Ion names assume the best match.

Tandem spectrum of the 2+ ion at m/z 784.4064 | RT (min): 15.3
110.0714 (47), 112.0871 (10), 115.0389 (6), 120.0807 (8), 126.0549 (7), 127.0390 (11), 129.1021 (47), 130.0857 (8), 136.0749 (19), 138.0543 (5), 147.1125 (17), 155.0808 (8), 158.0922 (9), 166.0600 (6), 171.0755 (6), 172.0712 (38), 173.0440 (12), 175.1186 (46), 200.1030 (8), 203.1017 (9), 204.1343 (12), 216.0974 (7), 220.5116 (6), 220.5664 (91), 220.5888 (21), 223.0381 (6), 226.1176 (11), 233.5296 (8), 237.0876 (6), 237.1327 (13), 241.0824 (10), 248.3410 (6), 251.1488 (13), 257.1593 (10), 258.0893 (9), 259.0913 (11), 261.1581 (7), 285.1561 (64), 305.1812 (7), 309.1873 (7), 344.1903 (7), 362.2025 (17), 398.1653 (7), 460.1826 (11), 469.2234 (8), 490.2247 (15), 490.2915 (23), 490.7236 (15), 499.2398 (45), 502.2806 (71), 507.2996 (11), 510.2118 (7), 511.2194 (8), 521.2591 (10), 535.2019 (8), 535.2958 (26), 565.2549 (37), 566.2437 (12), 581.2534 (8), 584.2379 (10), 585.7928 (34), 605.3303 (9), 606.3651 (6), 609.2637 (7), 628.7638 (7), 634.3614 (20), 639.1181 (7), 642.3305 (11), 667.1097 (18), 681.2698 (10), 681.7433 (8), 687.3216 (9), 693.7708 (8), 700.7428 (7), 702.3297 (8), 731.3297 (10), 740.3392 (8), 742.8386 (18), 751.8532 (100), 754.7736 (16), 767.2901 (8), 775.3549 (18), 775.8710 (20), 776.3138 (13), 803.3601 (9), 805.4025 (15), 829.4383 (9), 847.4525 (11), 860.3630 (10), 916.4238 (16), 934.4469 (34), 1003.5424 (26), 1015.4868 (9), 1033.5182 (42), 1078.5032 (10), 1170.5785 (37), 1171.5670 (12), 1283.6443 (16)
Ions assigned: 147.11 [y1 +K]; 204.13 [y2 +G]; 305.18 [y3 +T]; 362.20 [y4 +G]; 490.29 [y5 +K]; 605.33 [y6 +D]; 805.40 [y8 +AE]; 934.45 [y9 +E]; 1033.52 [y10 +V]; 1170.58 [y11 +H]; 585.79 [y11++]; 1283.64 [y12 +L]; 642.33 [y12++]; 172.07 [b2 +NG]; 285.16 [b3 +I]; 535.30 [b5 +LH]; 634.36 [b6 +V]; 1078.50 [b10]; 129.10 [y1-H2O]; 130.09 [y1-NH3]; 344.19 [y4-H2O]; 916.42 [y9-H2O]; 1015.49 [y10-H2O]; 257.16 [a3]; 507.30 [a5]; 216.10 [int GTG]; 110.07 [imm H]
Top candidate: NGILHVEAEDKGTGK (high, 99%)
Molecular formula: C66H110N20O24
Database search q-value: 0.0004
Precursor neutral mass: 1566.798 Da
Stretches of unproven order: N1-G2, A8-E9

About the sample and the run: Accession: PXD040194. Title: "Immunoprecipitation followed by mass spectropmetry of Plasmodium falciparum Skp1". Source species: Plasmodium falciparum 3D7. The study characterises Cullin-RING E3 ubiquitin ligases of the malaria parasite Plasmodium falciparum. Saponin-isolated asexual parasites lysed in NP-40 buffer; GFP-Trap immunoprecipitation; SDS elution, short-stacked SDS-PAGE band, in-gel trypsin digestion; LC-MS/MS on Q Exactive HF with HCD fragmentation; Proteome Discoverer/Sequest HT results. Cleaved with trypsin. The mass spectrometer used was Q Exactive HF, with HCD as the fragmentation method.